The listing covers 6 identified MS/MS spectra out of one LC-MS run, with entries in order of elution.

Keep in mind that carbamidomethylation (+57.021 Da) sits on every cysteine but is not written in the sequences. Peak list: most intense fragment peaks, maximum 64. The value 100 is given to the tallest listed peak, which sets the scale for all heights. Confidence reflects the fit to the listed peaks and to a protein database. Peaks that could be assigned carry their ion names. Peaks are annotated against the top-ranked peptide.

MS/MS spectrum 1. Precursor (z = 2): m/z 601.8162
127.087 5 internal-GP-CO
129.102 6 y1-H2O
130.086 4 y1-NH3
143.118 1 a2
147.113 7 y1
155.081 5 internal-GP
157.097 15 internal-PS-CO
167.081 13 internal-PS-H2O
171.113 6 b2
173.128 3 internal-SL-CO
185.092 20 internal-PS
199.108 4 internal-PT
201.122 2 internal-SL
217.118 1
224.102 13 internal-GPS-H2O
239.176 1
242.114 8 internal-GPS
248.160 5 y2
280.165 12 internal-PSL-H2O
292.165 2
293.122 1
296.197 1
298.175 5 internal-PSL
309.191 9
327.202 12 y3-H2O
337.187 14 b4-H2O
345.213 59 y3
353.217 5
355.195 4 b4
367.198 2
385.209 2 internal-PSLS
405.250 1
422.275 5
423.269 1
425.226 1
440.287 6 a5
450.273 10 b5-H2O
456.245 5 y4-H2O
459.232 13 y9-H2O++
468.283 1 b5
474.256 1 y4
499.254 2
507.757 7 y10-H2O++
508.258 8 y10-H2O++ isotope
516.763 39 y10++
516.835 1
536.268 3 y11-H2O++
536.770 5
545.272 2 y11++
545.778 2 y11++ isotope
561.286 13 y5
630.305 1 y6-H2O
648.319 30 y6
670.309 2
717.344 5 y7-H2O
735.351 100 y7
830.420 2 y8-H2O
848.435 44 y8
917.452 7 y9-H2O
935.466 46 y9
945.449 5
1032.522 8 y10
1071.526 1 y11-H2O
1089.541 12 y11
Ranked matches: {"LGPSLSSSEPTK": "99%"}
Modified residues: none; Cleavages seen: 11 of 11

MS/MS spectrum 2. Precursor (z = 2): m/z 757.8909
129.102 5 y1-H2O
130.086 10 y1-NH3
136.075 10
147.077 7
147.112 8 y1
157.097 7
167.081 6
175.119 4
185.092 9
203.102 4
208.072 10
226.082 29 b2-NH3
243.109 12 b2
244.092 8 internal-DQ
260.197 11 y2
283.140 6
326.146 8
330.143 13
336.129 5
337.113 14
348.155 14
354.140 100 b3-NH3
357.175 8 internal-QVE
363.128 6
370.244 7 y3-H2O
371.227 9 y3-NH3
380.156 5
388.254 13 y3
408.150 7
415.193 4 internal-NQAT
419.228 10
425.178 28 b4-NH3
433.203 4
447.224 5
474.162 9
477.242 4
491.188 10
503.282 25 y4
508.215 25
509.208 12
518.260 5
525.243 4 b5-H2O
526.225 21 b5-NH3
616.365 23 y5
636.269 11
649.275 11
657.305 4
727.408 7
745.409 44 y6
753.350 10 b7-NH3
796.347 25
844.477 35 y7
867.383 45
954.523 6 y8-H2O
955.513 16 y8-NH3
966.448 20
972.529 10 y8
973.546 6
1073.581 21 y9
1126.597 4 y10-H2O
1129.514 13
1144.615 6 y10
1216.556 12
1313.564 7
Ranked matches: {"QNQATQVELDQLK": "99%"}
Modified residues: none; Cleavages seen: 11 of 12

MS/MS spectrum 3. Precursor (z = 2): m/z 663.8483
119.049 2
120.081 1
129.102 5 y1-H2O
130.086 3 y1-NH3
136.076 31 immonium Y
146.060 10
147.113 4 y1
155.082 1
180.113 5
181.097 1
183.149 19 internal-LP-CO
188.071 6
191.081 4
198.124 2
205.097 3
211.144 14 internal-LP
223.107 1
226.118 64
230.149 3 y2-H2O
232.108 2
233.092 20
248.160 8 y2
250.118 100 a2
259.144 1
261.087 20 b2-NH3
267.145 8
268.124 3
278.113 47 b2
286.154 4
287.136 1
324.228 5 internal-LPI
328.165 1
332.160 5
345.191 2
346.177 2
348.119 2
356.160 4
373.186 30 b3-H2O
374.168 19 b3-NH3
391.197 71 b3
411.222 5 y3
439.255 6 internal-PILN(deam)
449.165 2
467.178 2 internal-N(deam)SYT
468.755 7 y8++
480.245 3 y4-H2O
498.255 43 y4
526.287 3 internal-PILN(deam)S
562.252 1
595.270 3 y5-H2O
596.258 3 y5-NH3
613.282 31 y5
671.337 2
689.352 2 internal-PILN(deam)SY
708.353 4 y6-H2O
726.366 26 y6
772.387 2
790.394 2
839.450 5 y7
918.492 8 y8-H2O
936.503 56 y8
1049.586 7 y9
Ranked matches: {"NYLPILN(deam)SYTK": "99%"}
Modified residues: deamidation on N7; Cleavages seen: 9 of 10

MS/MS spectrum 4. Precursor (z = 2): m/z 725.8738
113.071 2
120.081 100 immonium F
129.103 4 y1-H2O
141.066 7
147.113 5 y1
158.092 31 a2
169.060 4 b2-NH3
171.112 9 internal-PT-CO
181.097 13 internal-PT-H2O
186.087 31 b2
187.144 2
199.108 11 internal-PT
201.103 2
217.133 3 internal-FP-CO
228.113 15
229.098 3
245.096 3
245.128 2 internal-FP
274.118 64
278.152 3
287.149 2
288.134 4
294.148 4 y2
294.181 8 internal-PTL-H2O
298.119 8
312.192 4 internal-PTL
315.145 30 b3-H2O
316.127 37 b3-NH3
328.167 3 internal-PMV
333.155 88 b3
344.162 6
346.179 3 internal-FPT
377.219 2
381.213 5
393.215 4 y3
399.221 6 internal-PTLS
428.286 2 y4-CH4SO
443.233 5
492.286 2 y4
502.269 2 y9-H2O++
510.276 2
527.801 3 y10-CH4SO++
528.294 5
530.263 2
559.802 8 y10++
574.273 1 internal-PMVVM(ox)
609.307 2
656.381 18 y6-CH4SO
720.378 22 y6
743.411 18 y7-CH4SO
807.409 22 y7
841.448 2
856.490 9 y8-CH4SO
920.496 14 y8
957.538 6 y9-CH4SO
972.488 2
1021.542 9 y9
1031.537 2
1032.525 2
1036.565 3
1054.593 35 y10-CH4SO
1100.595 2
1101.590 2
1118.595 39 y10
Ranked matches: {"NAFPTLSPMVVM(ox)K": "98%"}
Modified residues: oxidation on M12; Cleavages seen: 10 of 12

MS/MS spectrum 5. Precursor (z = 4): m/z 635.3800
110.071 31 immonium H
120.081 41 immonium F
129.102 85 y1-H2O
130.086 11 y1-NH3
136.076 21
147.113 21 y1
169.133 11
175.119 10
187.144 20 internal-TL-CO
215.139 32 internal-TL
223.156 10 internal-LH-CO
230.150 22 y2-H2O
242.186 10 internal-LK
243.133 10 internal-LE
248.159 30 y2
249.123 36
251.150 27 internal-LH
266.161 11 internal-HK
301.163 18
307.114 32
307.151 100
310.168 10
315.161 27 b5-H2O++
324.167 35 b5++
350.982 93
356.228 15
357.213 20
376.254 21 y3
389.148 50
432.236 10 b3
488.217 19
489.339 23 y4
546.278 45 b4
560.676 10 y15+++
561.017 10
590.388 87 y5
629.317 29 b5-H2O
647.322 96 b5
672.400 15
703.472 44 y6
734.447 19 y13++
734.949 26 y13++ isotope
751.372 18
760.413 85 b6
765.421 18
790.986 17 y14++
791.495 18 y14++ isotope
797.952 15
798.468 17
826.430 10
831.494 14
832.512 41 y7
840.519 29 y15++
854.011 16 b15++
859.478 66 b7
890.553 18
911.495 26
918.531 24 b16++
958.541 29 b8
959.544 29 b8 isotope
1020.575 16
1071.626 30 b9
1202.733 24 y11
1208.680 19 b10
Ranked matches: {"RFQNTLVVLHKSGLLEITLKTK": "99%"}
Modified residues: none; Cleavages seen: 16 of 21

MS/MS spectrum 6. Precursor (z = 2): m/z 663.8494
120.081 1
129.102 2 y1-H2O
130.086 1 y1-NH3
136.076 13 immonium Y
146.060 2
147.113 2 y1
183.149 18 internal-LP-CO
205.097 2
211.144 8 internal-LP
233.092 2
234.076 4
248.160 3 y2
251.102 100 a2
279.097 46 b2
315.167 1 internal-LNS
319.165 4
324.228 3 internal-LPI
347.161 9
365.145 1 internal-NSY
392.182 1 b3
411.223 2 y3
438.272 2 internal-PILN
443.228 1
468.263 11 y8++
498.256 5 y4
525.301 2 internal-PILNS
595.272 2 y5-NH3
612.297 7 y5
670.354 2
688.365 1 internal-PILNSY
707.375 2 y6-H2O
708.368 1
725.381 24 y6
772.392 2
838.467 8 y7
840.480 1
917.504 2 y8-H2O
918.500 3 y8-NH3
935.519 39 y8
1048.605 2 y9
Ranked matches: {"N(deam)YLPILNSYTK": "99%"}
Modified residues: deamidation on N1; Cleavages seen: 9 of 10

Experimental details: Sample origin: Homo sapiens. The proteins underwent trypsin digestion. Fragmentation was done with HCD.